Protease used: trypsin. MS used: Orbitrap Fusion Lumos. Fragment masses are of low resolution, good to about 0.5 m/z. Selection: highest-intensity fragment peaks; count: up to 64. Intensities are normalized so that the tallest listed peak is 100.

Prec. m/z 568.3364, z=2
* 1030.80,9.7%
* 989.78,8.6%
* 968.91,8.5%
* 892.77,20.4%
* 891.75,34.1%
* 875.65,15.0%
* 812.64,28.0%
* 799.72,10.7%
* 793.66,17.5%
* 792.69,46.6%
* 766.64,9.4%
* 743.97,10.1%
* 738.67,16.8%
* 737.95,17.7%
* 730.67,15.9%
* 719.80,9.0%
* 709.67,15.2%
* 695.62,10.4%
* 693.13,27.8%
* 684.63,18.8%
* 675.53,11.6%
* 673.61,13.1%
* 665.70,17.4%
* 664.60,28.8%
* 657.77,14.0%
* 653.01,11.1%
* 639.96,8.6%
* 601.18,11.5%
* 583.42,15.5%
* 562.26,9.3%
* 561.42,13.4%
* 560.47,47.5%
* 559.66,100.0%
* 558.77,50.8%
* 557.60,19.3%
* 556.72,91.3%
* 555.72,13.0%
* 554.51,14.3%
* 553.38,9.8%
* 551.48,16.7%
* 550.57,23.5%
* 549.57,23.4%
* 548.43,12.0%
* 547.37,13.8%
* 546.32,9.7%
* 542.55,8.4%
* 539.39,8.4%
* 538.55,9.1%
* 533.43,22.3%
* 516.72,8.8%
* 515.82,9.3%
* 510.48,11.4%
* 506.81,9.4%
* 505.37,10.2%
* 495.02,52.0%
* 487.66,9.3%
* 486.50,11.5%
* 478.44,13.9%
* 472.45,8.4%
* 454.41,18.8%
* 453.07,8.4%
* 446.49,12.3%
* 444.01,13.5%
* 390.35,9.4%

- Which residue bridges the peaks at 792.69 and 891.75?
  The gap equals 99.06 and corresponds to valine (V), which has a residue mass of 99.07.

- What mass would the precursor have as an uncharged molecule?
  The value is 1134.658 Da, the product of (m/z − 1.00728) and 2.

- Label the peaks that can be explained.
  454.41 [y_4]; 664.60 [y_6]; 792.69 [y_8]; 891.75 [y_9]; 495.02 [y_10++]; 472.45 [b_5]; 989.78 [b_10]; 559.66 [precursor-H2O++]; 793.66 [y_8 isotope]; 892.77 [y_9 isotope]

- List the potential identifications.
  FPVGAPLHGIK
Confidence: 95%